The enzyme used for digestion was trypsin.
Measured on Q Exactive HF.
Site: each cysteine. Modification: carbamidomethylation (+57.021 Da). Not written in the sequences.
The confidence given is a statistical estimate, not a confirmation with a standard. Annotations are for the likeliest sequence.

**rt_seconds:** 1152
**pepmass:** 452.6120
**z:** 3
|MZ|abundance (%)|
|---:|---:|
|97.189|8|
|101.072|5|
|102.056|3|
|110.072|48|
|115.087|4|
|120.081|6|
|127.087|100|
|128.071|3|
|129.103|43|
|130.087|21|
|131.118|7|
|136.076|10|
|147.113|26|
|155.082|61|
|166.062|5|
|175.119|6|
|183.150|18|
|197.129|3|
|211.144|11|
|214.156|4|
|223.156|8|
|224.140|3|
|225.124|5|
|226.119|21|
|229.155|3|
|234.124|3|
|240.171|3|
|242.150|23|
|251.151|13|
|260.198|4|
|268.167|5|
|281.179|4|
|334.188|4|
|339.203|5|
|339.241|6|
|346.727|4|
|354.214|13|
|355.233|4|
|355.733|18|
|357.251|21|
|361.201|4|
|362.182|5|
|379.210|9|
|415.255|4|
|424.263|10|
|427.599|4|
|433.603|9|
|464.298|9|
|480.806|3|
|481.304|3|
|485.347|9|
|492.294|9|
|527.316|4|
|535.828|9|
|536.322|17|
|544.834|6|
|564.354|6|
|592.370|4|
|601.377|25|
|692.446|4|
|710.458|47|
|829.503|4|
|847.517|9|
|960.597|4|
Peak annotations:
147.11  y1
260.20  y2
357.25  y3
485.35  y4
710.46  y6
355.73  y6^2
847.52  y7
424.26  y7^2
960.60  y8
480.81  y8^2
544.83  y9^2
601.38  y10^2
433.60  y11^3
155.08  b2
268.17  b3
129.10  y1-18
130.09  y1-17
339.24  y3-18
536.32  y9-17^2
127.09  a2
240.17  a3
183.15  int(PL-28)
211.14  int(PL)
214.16  int(LQ-28)
223.16  int(LH-28)
226.12  int(PQ)
242.15  int(LQ)
251.15  int(LH)
339.20  int(PLQ)
354.21  int(PQK)
355.23  int(LQL)
379.21  int(QLH)
492.29  int(LQLH)
564.35  int(PQKPL)
101.07  Imm-Q
110.07  Imm-H
481.30  y8^2 isotope
First choice: GPLQLHPQKPLK - high
Elemental formula: C63H106N18O15
Calculated monoisotopic mass: 1354.8085 Da
Precursor mass error: +4.2 ppm
Intensity explained: 83%
Order taken from the database: P7-Q8